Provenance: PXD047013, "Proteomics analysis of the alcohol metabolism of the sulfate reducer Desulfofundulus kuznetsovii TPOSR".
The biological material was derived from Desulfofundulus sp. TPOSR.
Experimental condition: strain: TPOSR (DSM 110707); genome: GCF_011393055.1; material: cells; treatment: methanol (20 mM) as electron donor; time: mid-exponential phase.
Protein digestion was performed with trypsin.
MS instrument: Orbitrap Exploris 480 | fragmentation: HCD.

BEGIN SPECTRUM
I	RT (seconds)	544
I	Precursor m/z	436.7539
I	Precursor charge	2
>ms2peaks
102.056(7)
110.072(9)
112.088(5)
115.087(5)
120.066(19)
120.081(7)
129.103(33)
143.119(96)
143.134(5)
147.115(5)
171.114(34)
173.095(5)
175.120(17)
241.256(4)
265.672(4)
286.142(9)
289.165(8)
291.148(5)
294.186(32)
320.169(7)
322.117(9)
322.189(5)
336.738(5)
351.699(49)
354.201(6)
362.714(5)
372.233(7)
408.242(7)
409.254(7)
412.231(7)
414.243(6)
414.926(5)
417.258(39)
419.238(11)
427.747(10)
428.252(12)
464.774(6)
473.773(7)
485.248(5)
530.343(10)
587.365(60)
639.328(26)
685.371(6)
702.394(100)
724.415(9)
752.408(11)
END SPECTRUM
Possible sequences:
  GLDGIKNR (near certain, 99%)
Modified residues: none
Theoretical neutral mass: 871.4876 Da
Error: +6.5 ppm
Share of listed intensity explained: 65%
Bonds covered: 7 of 7
Precursor neutral mass: 871.493 Da
Termini: one end was not made by the enzyme
Fragment annotation:
m/z 175.12: y1
m/z 289.17: y2
m/z 417.26: y3
m/z 530.34: y4
m/z 265.67: y4^2+
m/z 587.37: y5
m/z 294.19: y5^2+
m/z 702.39: y6
m/z 351.70: y6^2+
m/z 408.24: y7^2+
m/z 171.11: b2
m/z 286.14: b3
m/z 685.37: y6-17
m/z 143.12: a2
m/z 427.75: parent-18^2+
m/z 112.09: R-17 immonium